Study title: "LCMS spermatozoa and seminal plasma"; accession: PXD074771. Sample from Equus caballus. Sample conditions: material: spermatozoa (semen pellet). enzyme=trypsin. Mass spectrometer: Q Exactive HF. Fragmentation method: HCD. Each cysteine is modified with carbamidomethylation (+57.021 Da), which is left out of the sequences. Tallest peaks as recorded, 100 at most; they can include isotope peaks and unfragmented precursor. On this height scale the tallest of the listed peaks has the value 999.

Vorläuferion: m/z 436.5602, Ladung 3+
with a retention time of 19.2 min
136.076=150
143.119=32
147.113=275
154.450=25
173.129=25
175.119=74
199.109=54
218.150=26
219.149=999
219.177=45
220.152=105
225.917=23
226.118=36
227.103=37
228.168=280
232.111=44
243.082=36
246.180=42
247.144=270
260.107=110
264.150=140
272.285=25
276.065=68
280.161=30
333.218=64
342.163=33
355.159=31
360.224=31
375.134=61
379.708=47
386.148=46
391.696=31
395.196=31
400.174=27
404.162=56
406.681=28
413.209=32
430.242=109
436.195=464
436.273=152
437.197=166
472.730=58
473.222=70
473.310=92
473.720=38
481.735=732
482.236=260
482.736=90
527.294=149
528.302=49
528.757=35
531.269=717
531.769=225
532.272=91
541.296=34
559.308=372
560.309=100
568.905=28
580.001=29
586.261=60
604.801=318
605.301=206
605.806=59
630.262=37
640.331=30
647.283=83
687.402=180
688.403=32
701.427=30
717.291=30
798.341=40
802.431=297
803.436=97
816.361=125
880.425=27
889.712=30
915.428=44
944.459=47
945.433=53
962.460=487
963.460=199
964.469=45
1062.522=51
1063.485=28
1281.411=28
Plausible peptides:
* VFVCDKPESVK (0.99)
Modifications: only the fixed ones
Molecular formula: C58H94N14O18S
Monoisotopic mass: 1306.6591 Da
Mass error: -0.3 ppm
Matched intensity: 71%
Cleavages seen: 8 of 10
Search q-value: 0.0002
Protein match: Calmin (CLMN, A0A5F5PTQ3)
Position in protein: 350-360
Measured neutral mass: 1306.659 Da
Order not fixed by the main ion series: P7-S9
Labelled peaks: y1 147.11; y2 246.18; y5 559.31; y5^2+ 280.16; y6 687.40; y7 802.43; y8 962.46; y8^2+ 481.74; y9^2+ 531.27; y10^2+ 604.80; b2 247.14; y2-H2O 228.17; y5-H2O 541.30; y8-H2O 944.46; y8-NH3 945.43; y8-H2O^2+ 472.73; y8-NH3^2+ 473.22; a2 219.15; internal-PE-CO 199.11; internal-PE 227.10; internal-VC-CO 232.11; internal-VC 260.11; internal-CD 276.07; internal-VCD 375.13; internal-CDK 404.16; a2 isotope 220.15; y8-NH3^2+ isotope 473.72; y8^2+ isotope 482.24; y8^2+ 2nd isotope 482.74; y9^2+ isotope 531.77; y9^2+ 2nd isotope 532.27; y5 isotope 560.31; y10^2+ isotope 605.30; y10^2+ 2nd isotope 605.81; y6 isotope 688.40; y7 isotope 803.44; y8 isotope 963.46; y8 2nd isotope 964.47